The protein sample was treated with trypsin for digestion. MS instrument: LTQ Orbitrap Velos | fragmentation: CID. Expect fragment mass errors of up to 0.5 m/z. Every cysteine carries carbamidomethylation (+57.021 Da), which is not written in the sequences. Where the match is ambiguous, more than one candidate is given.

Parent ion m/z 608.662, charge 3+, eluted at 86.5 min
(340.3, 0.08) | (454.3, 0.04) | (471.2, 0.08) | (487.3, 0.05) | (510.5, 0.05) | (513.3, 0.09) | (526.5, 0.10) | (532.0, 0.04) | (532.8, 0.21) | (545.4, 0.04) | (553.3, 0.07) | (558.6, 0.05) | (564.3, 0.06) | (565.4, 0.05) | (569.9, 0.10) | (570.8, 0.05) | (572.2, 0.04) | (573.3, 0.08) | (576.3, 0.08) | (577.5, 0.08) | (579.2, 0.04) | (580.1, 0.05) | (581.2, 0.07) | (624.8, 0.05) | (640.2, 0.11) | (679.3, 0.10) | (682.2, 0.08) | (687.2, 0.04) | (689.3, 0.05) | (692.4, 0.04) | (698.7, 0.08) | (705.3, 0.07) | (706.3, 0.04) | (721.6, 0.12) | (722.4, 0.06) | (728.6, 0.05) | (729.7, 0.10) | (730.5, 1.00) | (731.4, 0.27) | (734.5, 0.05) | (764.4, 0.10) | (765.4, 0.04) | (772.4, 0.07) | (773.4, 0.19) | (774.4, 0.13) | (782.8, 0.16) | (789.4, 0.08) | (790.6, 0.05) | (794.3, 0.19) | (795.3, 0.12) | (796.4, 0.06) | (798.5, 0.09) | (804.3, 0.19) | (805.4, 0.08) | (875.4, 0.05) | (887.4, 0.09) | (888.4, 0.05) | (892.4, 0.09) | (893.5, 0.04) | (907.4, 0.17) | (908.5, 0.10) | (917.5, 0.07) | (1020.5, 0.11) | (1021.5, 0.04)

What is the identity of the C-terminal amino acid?
Lysine [K].

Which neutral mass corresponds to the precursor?
Multiplying (m/z − 1.00728) by 3 gives a neutral mass of 1822.964 Da.

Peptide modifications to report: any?
Yes, it bears a heavy SILAC label on K3 and a heavy SILAC label on K16.

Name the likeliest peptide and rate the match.
DLK(+8)PENVLLDAHMNAK(+8), probability 99%

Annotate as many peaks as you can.
340.3: y3 or y6++, 471.2: y4, 532.8: y14+++, 573.3: b10++ or b5-H2O, 679.3: y6, 705.3: b6, 730.5: y13++, 789.4: y14-H2O++, 794.3: y7, 795.3: y7 13C, 798.5: y14++, 804.3: b7, 805.4: b7 13C, 907.4: y8, 908.5: y8 13C, 917.5: b8, 1020.5: y9, 1021.5: y9 13C